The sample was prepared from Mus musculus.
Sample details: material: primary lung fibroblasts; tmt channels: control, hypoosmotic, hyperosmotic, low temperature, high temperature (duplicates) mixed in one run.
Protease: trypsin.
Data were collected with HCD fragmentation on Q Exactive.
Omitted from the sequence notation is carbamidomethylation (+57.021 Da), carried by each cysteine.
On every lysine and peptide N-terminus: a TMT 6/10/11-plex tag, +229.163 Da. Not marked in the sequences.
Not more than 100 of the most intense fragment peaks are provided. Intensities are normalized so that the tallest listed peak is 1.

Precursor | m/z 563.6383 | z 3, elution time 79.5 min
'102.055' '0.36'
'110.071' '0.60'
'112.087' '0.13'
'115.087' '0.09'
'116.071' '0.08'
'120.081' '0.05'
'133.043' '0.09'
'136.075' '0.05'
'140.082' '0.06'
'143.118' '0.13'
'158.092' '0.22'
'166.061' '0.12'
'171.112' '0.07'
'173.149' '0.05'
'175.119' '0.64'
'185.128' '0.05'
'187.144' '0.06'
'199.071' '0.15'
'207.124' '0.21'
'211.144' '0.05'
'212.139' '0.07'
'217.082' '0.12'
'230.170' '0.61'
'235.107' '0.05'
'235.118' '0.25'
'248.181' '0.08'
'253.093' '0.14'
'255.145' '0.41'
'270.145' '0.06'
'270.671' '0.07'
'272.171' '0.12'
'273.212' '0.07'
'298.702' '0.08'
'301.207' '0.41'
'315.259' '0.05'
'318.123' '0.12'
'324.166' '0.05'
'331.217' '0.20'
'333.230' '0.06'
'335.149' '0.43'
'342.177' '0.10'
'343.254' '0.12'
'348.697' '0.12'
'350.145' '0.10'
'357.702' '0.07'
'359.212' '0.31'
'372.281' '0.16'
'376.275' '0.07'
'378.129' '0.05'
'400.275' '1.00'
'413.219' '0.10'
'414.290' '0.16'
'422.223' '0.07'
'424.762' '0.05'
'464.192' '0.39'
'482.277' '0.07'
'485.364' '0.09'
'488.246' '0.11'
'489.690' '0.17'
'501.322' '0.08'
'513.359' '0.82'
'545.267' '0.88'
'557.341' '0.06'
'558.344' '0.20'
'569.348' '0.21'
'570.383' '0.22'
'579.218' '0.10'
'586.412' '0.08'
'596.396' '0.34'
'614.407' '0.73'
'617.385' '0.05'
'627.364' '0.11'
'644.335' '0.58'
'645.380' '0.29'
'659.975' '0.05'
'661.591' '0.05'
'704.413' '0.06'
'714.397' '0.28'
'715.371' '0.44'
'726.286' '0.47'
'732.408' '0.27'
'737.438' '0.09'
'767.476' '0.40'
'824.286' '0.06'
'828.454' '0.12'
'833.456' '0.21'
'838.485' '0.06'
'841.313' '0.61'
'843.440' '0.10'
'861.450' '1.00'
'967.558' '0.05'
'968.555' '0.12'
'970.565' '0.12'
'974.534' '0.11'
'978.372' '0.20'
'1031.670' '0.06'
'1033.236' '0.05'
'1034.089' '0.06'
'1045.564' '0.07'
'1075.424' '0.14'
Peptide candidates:
  LASGSSELAVGESPR (prob. 99%)
Modified residues: only the fixed ones | Elemental formula: C68[13C]4H122N19[15N]O26 | Precursor mass error: -0.8 ppm | Matched intensity: 39% | Cleavages seen: 13 of 14 | Protein: Sorting nexin 7 (Snx7, F8WI30) | Precursor neutral mass: 1687.893 Da
Assignments:
- y1, 175.12
- y2, 272.17
- y4, 488.25
- y5, 545.27
- y6, 644.34
- y7, 715.37
- y8, 828.45
- b1, 343.25
- b2, 414.29
- b3, 501.32
- b4, 558.34
- b5, 645.38
- b6, 732.41
- b7, 861.45
- b8, 974.53
- b9, 1045.56
- y1-NH3, 158.09
- y2-NH3, 255.15
- y3-NH3, 342.18
- b5-H2O, 627.36
- b6-H2O, 714.40
- b7-H2O, 843.44
- a1, 315.26
- a5, 617.39
- a6, 704.41
- a7, 833.46
- imm E, 102.06
- imm R-NH3, 112.09
- cleaved tag, 230.17
Apparently also in the isolation window: AVITPHDFDECR, charge 3, m/z 563.61; its peaks: y2 335.15, b2 400.28, y3 464.19, b3 513.36, y4 579.22, b4 614.41, y5 726.29, y6 841.31, y7 978.37, y8 1075.42